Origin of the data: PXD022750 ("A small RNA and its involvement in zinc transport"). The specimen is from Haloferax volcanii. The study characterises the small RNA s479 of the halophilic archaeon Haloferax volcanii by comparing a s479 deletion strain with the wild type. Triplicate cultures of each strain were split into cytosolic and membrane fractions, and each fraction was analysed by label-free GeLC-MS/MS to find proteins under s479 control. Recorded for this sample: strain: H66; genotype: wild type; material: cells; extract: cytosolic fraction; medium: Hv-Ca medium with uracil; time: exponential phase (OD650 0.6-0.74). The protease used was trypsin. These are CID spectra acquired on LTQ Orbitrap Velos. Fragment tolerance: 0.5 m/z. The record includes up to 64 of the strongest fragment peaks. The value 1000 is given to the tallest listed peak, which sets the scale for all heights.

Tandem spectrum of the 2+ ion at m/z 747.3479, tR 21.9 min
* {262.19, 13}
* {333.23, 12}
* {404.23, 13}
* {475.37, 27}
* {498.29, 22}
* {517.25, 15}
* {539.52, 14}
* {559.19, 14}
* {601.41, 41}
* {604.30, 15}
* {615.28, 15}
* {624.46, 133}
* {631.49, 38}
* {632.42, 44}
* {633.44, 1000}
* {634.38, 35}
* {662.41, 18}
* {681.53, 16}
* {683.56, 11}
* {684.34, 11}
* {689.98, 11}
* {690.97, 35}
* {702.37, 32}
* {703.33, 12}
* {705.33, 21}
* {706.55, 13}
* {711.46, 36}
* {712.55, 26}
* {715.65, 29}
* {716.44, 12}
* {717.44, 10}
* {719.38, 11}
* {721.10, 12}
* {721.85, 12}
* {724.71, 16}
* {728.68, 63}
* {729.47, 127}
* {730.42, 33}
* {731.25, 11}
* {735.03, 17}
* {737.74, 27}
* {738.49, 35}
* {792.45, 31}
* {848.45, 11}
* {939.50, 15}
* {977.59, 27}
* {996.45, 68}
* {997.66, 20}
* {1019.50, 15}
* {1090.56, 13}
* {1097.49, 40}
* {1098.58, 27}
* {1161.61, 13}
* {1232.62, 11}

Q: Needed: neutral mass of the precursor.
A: The m/z less the proton mass (1.00728), all multiplied by 2, is 1492.681 Da.

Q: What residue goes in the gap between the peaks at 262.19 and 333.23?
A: The residue matching the gap of 71.04 is alanine (A), residue mass 71.04.

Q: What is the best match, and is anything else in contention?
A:
* IDPATGM[Oxidation]STEAAASR [99%]

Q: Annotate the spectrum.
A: {"262.19": "y2 +SR", "333.23": "y3 +A", "404.23": "y4 +A", "475.37": "y5 +A", "604.30": "y6 +E", "705.33": "y7 +T", "792.45": "y8 +S", "996.45": "y10 +GM[Oxidation]", "1097.49": "y11 +T", "633.44": "y13 2+ +PA", "690.97": "y14 2+ +D", "498.29": "b5", "702.37": "b7 +GM[Oxidation]", "1019.50": "b10 +STE", "1232.62": "b13 +AAA", "624.46": "y13-H2O 2+", "738.49": "parent-H2O 2+", "703.33": "b7 13C", "1098.58": "y11 13C"}

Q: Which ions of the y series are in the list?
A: y2, y3, y4, y5, y6, y7, y8, y10, y11, y13 and y14.

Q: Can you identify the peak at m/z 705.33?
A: m/z: 705.33 | Ion: y7 | Description: the last 7 residues (TEAAASR), charge 1+